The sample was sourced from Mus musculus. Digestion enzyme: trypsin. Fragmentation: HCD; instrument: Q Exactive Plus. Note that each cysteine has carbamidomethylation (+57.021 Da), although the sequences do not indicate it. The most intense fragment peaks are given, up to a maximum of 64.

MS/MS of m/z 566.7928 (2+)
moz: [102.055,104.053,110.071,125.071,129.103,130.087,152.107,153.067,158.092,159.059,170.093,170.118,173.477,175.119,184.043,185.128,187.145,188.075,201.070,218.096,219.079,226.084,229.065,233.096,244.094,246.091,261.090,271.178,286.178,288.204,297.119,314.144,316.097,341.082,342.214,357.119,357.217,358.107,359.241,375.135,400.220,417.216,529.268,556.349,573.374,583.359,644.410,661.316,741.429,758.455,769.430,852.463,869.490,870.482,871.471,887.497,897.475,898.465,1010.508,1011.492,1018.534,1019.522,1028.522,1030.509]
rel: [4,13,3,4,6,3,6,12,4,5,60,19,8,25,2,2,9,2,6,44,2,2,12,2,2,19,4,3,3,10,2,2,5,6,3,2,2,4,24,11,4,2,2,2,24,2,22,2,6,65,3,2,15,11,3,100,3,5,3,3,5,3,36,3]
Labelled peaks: 175.119 y1 +R, 288.204 y2 +L, 359.241 y3 +A, 573.374 y4 +K[+86.0368], 644.410 y5 +A, 758.455 y6 +N, 887.497 y7 +E, 1018.534 y8 +M, 246.091 b2 +NM, 375.135 b3 +E, 158.092 y1-NH3, 271.178 y2-NH3, 342.214 y3-NH3, 556.349 y4-NH3, 741.429 y6-NH3, 869.490 y7-H2O, 229.065 b2-NH3, 358.107 b3-NH3, 218.096 a2, 185.128 AL internal, 226.084 EN-H2O internal, 233.096 ME-CO internal, 244.094 EN internal, 261.090 ME internal, 286.178 AK[+86.0368] internal, 357.217 AK[+86.0368]A internal, 400.220 NAK[+86.0368] internal, 102.055 imm E, 104.053 imm M
Best match: NMENAK[+86.0368]ALR
How sure: 90%
Close rivals: none close
Formula: C46H81N15O16S; Theoretical neutral mass: 1131.5706 Da; Intensity explained: 64%; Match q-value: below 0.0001; Source protein: Catenin delta-2 (Ctnnd2, O35927); Location: 996-1004; Taxon: Mus musculus; Neutral mass: 1131.571 Da; Order taken from the database: none